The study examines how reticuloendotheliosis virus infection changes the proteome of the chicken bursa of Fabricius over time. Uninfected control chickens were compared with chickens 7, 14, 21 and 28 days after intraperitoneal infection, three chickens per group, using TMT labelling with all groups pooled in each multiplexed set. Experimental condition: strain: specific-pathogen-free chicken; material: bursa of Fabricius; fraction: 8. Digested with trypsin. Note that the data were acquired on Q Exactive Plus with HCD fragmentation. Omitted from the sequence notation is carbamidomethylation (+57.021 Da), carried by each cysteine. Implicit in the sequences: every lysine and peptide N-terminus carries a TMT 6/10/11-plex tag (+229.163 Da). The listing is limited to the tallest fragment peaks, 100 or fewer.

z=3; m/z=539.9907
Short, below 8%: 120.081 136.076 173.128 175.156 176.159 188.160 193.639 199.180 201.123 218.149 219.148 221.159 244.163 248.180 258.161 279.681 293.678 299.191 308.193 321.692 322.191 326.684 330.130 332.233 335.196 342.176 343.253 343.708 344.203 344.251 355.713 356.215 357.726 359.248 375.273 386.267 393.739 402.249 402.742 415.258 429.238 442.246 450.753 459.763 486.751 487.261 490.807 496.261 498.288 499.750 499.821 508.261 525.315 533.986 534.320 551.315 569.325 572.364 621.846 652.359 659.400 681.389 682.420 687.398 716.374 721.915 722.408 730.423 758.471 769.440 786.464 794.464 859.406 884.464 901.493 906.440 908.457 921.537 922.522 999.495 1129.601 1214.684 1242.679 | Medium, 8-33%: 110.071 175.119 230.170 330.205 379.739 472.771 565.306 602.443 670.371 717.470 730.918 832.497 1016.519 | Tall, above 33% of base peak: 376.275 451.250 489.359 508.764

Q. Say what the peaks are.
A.
  376.275 y1 +K
  489.359 y2 +I
  602.443 y3 +L
  717.470 y4 +D
  832.497 y5 +D
  386.267 b1 +R
  193.639 b1^2+
  258.161 b2^2+ +E
  293.678 b3^2+ +A
  687.398 b4 +T
  344.203 b4^2+
  786.464 b5 +V
  393.739 b5^2+
  901.493 b6 +D
  451.250 b6^2+
  1016.519 b7 +D
  508.764 b7^2+
  1129.601 b8 +L
  565.306 b8^2+
  1242.679 b9 +I
  621.846 b9^2+
  359.248 y1-17
  1214.684 y9-18
  498.288 b2-17
  569.325 b3-17
  670.371 b4-17
  335.196 b4-18^2+
  769.440 b5-17
  884.464 b6-17
  442.246 b6-18^2+
  999.495 b7-17
  659.400 a4
  758.471 a5
  533.986 parent-18^3+
  173.128 internal-TV-28
  201.123 internal-TV
  330.130 internal-VDD
  230.170 whole tag
  534.320 parent-18^3+ isotope

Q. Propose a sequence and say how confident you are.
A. REATVDDLIK
Chance of being right: 99%
Other candidates: nothing close

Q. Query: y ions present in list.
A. y1, y2, y3, y4 and y5.

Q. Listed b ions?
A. b1, b2, b3, b4, b5, b6, b7, b8 and b9.